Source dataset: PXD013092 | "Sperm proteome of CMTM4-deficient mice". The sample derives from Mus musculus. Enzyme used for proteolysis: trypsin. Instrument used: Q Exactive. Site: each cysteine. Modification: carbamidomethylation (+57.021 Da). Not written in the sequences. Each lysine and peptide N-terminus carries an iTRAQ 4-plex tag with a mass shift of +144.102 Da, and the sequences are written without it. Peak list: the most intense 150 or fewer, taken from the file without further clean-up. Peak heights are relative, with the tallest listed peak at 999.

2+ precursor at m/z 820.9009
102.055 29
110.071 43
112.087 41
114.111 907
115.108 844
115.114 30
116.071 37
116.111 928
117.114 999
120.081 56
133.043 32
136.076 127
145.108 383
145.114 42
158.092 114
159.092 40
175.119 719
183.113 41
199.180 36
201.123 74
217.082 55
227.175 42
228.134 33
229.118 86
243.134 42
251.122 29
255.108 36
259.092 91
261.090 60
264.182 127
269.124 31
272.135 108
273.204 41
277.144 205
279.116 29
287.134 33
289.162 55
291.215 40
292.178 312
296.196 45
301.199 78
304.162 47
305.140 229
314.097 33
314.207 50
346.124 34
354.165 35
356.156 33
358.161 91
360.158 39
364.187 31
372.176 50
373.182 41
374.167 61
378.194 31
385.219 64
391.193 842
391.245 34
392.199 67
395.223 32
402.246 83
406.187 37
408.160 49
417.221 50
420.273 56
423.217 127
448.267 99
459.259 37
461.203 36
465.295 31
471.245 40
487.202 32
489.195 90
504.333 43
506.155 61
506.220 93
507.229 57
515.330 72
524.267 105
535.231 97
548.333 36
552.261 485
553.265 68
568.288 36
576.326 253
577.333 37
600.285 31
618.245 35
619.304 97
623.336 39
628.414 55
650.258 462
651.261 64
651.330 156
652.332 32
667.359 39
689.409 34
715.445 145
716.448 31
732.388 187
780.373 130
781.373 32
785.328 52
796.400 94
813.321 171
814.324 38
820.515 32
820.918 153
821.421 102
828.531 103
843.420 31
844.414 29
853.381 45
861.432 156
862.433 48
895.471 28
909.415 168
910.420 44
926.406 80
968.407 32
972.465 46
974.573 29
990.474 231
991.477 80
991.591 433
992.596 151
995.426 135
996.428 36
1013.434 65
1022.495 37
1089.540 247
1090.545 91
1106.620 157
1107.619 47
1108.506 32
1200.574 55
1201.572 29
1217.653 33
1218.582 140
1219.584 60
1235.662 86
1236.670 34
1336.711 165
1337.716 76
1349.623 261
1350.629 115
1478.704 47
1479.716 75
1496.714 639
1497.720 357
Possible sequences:
* FMEVEELLDSER: 99%
Modified residues: only the fixed ones
Calculated mass: 1639.7885 Da
Mass error: -0.8 ppm
Bond coverage: 11 of 11
Order not shown by the fragments: none
Fragment assignments: 102.055 -> immonium E, 112.087 -> immonium R-NH3, 114.111 -> tag reporter, 115.108 -> tag reporter, 115.114 -> tag reporter, 116.111 -> tag reporter, 117.114 -> tag reporter, 120.081 -> immonium F, 145.108 -> whole tag, 158.092 -> y1-NH3, 175.119 -> y1, 199.180 -> int. LL-CO, 201.123 -> int. EV-CO, 217.082 -> int. SE, 227.175 -> int. LL, 229.118 -> int. EV, 243.134 -> int. EL, 259.092 -> int. EE, 261.090 -> int. ME, 264.182 -> a1, 287.134 -> y2-NH3, 292.178 -> b1, 304.162 -> y2, 354.165 -> int. EEL-H2O, 358.161 -> int. EVE, 360.158 -> int. MEV, 372.176 -> int. EEL, 373.182 -> y3-H2O, 374.167 -> y3-NH3, 391.193 -> y3, 392.199 -> y3 iso1, 395.223 -> a2, 423.217 -> b2, 471.245 -> int. VEEL, 487.202 -> int. EVEE, 489.195 -> y4-NH3, 506.220 -> y4, 524.267 -> a3, 552.261 -> b3, 553.265 -> b3 iso1, 619.304 -> y5, 623.336 -> a4, 651.330 -> b4, 652.332 -> b4 iso1, 732.388 -> y6, 780.373 -> b5, 781.373 -> b5 iso1, 843.420 -> y7-H2O, 861.432 -> y7, 862.433 -> y7 iso1, 909.415 -> b6, 910.420 -> b6 iso1, 972.465 -> y8-H2O, 990.474 -> y8, 991.477 -> y8 iso1, 1022.495 -> b7, 1089.540 -> y9, 1090.545 -> y9 iso1, 1200.574 -> y10-H2O, 1201.572 -> y10-H2O iso1, 1218.582 -> y10, 1219.584 -> y10 iso1, 1349.623 -> y11, 1350.629 -> y11 iso1